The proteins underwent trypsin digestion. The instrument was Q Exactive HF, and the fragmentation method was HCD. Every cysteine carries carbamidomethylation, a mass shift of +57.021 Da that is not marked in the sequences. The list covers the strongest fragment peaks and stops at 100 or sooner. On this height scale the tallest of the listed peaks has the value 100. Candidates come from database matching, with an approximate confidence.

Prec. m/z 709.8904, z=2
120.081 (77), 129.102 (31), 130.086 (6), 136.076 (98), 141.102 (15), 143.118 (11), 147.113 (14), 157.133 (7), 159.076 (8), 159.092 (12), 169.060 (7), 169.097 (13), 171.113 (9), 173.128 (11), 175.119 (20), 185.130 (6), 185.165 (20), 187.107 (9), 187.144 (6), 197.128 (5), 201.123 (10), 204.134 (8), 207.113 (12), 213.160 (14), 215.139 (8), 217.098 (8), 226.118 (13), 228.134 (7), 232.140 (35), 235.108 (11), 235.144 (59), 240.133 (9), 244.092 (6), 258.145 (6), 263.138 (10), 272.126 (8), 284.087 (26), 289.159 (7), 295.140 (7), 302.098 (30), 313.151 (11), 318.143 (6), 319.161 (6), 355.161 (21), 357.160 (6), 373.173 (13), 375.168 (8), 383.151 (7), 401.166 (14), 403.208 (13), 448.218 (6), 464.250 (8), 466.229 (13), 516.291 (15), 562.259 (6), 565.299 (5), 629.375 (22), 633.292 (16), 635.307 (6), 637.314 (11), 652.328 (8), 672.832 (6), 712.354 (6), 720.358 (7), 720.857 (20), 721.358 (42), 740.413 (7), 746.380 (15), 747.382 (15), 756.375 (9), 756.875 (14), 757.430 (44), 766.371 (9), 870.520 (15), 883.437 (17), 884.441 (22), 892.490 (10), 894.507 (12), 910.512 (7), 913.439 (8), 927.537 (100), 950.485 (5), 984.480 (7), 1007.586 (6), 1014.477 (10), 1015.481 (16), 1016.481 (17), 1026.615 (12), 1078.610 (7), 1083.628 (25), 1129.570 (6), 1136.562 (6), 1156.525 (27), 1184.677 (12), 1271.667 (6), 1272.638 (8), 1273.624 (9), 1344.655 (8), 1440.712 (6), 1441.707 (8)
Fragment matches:
mz,ion
175.119,y1
289.159,y2
403.208,y3
516.291,y4
629.375,y5
757.430,y6
870.520,y7
927.537,y8
1026.615,y9
1083.628,y10
1184.677,y11
235.108,b2
740.413,y6-NH3
910.512,y8-NH3
217.098,b2-H2O
318.143,b3-H2O
375.168,b4-H2O
207.113,a2
240.133,int(TGV-H2O)
258.145,int(TGV)
120.081,imm F
Rank 1: FSTGVGIQLLNNR, 0.75 / FSTGVGLQLLNNR, 0.20
Observed mass: 1417.766 Da